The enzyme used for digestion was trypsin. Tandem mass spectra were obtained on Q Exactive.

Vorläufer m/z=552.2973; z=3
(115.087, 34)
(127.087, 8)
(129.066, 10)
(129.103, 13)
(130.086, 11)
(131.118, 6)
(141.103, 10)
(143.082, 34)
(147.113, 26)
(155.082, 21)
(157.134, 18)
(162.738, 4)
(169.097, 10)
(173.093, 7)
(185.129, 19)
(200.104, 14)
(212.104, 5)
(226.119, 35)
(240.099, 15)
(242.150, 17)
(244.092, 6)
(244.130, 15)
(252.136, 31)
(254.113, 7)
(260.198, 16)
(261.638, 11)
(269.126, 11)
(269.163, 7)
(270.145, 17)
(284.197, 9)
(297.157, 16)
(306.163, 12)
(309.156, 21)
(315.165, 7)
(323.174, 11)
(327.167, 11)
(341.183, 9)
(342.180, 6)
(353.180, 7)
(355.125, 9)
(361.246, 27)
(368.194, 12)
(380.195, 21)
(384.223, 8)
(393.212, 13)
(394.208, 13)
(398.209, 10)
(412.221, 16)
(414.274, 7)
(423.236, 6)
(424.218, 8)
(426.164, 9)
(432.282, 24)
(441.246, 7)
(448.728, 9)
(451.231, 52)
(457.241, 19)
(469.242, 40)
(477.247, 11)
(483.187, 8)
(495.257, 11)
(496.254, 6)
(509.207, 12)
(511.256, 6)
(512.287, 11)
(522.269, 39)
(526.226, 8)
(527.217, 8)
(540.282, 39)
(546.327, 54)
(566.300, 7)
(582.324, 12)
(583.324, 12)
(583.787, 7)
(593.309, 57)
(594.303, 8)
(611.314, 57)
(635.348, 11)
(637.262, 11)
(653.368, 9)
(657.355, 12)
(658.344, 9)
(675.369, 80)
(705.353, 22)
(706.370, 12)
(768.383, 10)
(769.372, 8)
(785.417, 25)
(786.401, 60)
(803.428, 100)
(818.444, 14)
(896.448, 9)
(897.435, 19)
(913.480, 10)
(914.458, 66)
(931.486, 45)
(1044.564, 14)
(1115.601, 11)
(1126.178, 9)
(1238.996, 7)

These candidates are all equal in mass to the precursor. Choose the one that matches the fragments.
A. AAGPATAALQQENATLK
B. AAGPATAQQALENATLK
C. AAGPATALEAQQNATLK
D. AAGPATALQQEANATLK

A fits best. Compare the matched b and y ions: 17 for A, 13 for B, 13 for C and 13 for D.

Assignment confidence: confident
What each peak is:
147.113	y1
260.198	y2
361.246	y3
432.282	y4
546.327	y5
675.369	y6
803.428	y7
931.486	y8
1044.564	y9
1115.601	y10
143.082	b2
200.104	b3
297.157	b4
368.194	b5
469.242	b6
540.282	b7
611.314	b8
129.103	y1-H2O
130.086	y1-NH3
414.274	y4-H2O
657.355	y6-H2O
658.344	y6-NH3
785.417	y7-H2O
786.401	y7-NH3
393.212	y7-H2O++
913.480	y8-H2O
914.458	y8-NH3
457.241	y8-H2O++
635.348	y12-H2O++
451.231	b6-H2O
522.269	b7-H2O
593.309	b8-H2O
115.087	a2
269.163	a4
441.246	a6
512.287	a7
583.324	a8
127.087	int GP-CO
129.066	int AG
141.103	int PA-CO
155.082	int GP
157.134	int AL-CO
169.097	int PA
173.093	int AT
185.129	int AL
226.119	int AGP
242.150	int LQ
244.092	int EN
244.130	int ATA
252.136	int PAT-H2O
270.145	int PAT
315.165	int ATAA
327.167	int GPAT
341.183	int PATA
384.223	int AALQ
412.221	int PATAA